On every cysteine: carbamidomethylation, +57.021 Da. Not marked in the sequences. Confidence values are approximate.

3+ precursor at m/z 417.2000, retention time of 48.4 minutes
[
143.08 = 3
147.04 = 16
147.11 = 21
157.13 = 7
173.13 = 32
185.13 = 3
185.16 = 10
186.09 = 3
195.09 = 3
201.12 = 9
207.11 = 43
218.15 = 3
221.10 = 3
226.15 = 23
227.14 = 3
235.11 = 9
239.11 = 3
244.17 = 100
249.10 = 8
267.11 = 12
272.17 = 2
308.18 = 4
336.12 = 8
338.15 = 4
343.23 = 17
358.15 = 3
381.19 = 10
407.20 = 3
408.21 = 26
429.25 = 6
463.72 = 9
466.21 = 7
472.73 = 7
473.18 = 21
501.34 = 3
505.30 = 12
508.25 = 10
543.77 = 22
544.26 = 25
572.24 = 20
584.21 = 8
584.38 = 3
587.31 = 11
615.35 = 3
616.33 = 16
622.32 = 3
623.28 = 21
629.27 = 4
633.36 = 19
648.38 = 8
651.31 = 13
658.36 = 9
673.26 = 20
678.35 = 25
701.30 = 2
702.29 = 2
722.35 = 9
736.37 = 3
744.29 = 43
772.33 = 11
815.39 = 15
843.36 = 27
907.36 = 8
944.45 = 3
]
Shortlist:
* YAAEHGYDVPK (0.99)
Mods: none | Chemical formula: C57H80N14O18 | Calculated mass: 1248.5775 Da | Mass error: +0.5 ppm | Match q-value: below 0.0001 | Source protein: Pyruvate dehydrogenase E1 component (B9G79_16325, A0A1Z3NC53) | Location: 160-170 | Measured neutral mass: 1248.578 Da
Ions assigned: [(147.11, "y1"), (244.17, "y2"), (343.23, "y3"), (678.35, "y6"), (408.21, "y7 2+"), (944.45, "y8"), (472.73, "y8 2+"), (508.25, "y9 2+"), (543.77, "y10 2+"), (235.11, "b2"), (572.24, "b5"), (629.27, "b6"), (907.36, "b8"), (226.15, "y2-H2O"), (227.14, "y2-NH3"), (463.72, "y8-H2O 2+"), (207.11, "a2"), (336.12, "internal GYD"), (338.15, "internal AEH"), (358.15, "internal HGY"), (473.18, "internal HGYD"), (544.26, "y10 2+ 13C")]

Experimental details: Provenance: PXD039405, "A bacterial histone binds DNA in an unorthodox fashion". Sample details: organism: Bdellovibrio bacteriovorus; material: cells; extract: whole cell extract; method: Q Exactive, HCD, 120 min gradient. enzyme=trypsin. Fragmented by HCD.